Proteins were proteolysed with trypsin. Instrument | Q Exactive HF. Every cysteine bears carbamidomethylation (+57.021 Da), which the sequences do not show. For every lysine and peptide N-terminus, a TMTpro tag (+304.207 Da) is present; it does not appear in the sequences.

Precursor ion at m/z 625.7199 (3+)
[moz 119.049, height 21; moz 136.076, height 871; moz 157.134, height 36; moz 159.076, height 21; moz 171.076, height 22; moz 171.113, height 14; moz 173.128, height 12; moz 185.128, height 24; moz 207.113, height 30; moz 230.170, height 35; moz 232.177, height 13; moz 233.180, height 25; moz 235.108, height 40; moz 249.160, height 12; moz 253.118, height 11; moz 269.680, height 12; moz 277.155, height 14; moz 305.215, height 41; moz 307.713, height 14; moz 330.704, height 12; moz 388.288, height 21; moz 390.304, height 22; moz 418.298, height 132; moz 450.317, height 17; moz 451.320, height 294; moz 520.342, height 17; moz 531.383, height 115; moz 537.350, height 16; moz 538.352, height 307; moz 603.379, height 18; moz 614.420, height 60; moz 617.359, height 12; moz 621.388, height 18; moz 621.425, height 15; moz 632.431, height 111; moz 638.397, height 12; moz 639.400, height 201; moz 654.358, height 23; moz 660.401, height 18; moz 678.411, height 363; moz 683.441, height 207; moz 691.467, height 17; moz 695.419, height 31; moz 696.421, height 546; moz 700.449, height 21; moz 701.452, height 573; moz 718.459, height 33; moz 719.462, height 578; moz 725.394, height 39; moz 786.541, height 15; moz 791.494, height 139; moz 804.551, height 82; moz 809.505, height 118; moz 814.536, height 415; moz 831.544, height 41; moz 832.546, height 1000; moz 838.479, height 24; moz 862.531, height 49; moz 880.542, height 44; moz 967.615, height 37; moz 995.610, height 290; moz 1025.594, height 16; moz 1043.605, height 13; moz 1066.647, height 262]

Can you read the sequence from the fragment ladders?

A neutral mass of 1874.138 Da follows from the precursor at m/z 625.7199 with charge 3+.

y ions read from the C-terminal end; the starting point is water plus a proton (19.018):
y1 451.320: +432.302 = K(+304.21)
y2 538.352: +87.032 = S
y3 639.400: +101.048 = T
y4 696.421: +57.021 = G
y5 809.505: +113.084 = L/I
y6 880.542: +71.037 = A
y7 1043.605: +163.063 = Y
Subtracting the last y ion from MH+: 831.54 = a gap, left open

The b ions, taken from the N-terminus, build up from a proton (1.007):
b1 418.298: +417.291 = L/I with the terminal +304.21
b2 531.383: +113.085 = L/I
b3 632.431: +101.048 = T
b4 719.462: +87.031 = S
b5 832.546: +113.084 = L/I
b6 995.610: +163.064 = Y
b7 1066.647: +71.037 = A

Match = ILTSLYALGTSK, mass (calc.) = 1874.137 Da. Caveat: nothing in these steps tells L from I.

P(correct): 99%
Ions assigned:
b5 832.55
imm(Y) 136.08
b4 719.46
b4-H2O 701.45
y4 696.42
b5-H2O 814.54
y4-H2O 678.41
y2 538.35
y1 451.32
b6 995.61
b7 1066.65
y3 639.40
y5-H2O 791.49
b1 418.30
y5 809.51
b2 531.38
b3 632.43
a5 804.55
b3-H2O 614.42
y6-H2O 862.53
y6 880.54
tag ion 305.22
int YA 235.11
a6 967.62
int AL-CO 157.13
int YA-CO 207.11
int AL 185.13
a1 390.30
int GT 159.08
y3-H2O 621.39
a4 691.47
y2-H2O 520.34
y7-H2O 1025.59
int LY 277.16
int LG 171.11
y7 1043.61
y2++ 269.68
int LY-CO 249.16